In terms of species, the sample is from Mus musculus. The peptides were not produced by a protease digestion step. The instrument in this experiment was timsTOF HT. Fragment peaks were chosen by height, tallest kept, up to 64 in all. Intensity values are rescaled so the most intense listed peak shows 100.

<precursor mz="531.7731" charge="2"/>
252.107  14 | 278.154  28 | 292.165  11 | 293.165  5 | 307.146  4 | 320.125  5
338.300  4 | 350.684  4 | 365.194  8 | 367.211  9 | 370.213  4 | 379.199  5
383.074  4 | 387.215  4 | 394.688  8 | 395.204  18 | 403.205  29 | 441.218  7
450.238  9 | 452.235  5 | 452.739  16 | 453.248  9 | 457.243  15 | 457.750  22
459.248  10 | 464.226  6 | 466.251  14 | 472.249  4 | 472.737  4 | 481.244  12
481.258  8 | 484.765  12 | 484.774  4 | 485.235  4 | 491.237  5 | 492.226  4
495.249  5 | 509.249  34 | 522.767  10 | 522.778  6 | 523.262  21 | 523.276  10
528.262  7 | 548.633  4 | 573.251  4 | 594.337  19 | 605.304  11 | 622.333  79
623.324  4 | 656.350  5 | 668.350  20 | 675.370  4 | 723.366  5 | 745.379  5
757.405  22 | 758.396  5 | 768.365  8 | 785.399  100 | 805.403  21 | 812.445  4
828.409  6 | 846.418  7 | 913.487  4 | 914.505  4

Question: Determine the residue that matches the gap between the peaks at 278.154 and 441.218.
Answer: Gap 163.064: tyrosine (Y), residue mass 163.063.

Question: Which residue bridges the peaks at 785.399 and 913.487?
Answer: Spacing 128.088 -> lysine (K), residue mass 128.095.

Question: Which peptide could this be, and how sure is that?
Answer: TGVHNLYKM
Estimated confidence: 99%
Other candidates: none found

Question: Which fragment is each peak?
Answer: y_2 278.15, y_3 441.22, y_5 668.35, y_6 805.40, y_6^2 403.21, y_7^2 452.74, y_8^2 481.24, b_4 395.20, b_5 509.25, b_6 622.33, b_7 785.40, b_8 913.49, b_8^2 457.24, y_6-NH3^2 394.69, y_8-NH3^2 472.74, b_5-H2O 491.24, b_5-NH3 492.23, b_6-NH3 605.30, b_7-NH3 768.37, a_4 367.21, a_6 594.34, a_7 757.41, precursor-H2O^2 522.77, precursor-NH3^2 523.26, int(HN) 252.11, int(YK) 292.17, int(HNL) 365.19